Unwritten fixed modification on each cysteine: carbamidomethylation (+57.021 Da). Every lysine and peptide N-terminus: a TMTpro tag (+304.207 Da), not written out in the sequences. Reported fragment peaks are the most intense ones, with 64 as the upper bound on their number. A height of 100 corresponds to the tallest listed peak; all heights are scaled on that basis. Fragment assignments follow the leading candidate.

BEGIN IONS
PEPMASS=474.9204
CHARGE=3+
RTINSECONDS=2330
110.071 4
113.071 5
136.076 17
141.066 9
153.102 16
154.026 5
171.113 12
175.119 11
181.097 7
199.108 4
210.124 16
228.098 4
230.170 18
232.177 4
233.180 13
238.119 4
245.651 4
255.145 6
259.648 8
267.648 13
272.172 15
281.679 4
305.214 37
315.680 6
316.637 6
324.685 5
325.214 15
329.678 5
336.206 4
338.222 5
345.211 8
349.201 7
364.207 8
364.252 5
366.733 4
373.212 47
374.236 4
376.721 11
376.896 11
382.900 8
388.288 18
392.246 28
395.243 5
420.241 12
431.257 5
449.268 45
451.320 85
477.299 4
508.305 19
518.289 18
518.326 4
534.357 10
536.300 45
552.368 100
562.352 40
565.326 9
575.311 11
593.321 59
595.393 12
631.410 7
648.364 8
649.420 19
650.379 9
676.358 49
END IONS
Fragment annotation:
- y1, 451.32
- y2, 552.37
- y3, 649.42
- y3++, 325.21
- b1, 392.25
- b2, 449.27
- b3, 536.30
- b4, 593.32
- y2-H2O, 534.36
- y3-H2O, 631.41
- y4-H3PO4++, 366.73
- y5-H3PO4++, 395.24
- b2-H2O, 431.26
- b3-H2O, 518.29
- b4-H2O, 575.31
- b5-H3PO4, 676.36
- a1, 364.25
- a3, 508.31
- a4, 565.33
- PT-CO internal, 171.11
- PT-H2O internal, 181.10
- PT internal, 199.11
- intact tag, 305.21
Best match: SGSGT[Phospho]PTK
ID confidence: 0.99
Elemental formula: C45[13C]14H102N11[15N]4O22P | Precursor error: -1.3 ppm | Matched intensity: 59% | Bonds covered: 7 of 7 | Protein: Fibroblast growth factor 13 (FGF13, Q92913) | Protein positions: 218-225 | Organism: Homo sapiens | Precursor neutral mass: 1421.739 Da | Order taken from the database: none

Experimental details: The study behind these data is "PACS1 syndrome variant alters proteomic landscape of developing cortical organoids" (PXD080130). Organism(s): Homo sapiens. Digestion of the proteins employed trypsin. MS instrument: Orbitrap Fusion Lumos | fragmentation: HCD.